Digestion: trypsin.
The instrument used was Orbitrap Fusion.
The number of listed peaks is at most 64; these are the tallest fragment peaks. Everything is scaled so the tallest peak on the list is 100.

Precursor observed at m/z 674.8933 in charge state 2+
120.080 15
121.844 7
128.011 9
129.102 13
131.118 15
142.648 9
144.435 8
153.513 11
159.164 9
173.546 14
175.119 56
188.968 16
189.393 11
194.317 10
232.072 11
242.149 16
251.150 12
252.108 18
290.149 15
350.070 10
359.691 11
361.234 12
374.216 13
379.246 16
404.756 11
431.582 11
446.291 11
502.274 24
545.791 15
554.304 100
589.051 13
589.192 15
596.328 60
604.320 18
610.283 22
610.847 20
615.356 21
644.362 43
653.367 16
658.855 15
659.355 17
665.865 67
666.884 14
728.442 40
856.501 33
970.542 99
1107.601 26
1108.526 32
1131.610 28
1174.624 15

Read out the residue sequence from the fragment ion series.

For the precursor at m/z 674.8933 in charge state 2+, the neutral mass is 1347.772 Da.

y-ion ladder, read starting at the C-terminus, from H2O plus a proton (19.018):
y1 175.119: +156.101 = R
y3 374.216: +199.097 = possibly A + Q (order not shown)
y4 502.274: +128.058 = Q
y5 615.356: +113.082 = L/I
y6 728.442: +113.086 = L/I
y7 856.501: +128.059 = Q
y8 970.542: +114.041 = N
y9 1107.601: +137.059 = H
The last y ion falls 241.18 short of MH+, which corresponds to possibly K + L/I (order not shown)

Sequence with mass gaps: <241.18>HNQLLQ<199.097>R. Leu and Ile weigh the same, so both are written L.

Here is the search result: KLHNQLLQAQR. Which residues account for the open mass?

KL weighs 241.179, for the gap of 241.18.
AQ weighs 199.096, for the gap of 199.097.
Its calculated mass is 1347.774 Da, and the precursor gives 1347.772.

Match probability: 99%
Ions assigned: 175.12 = y1 | 242.15 = internal QL | 251.15 = internal LH | 252.11 = internal HN | 361.23 = b3-H2O | 374.22 = y3 | 379.25 = b3 | 502.27 = y4 | 545.79 = y9-NH3 2+ | 554.30 = y9 2+ | 604.32 = b5-NH3 | 610.85 = y10 2+ | 615.36 = y5 | 728.44 = y6 | 856.50 = y7 | 970.54 = y8 | 1107.60 = y9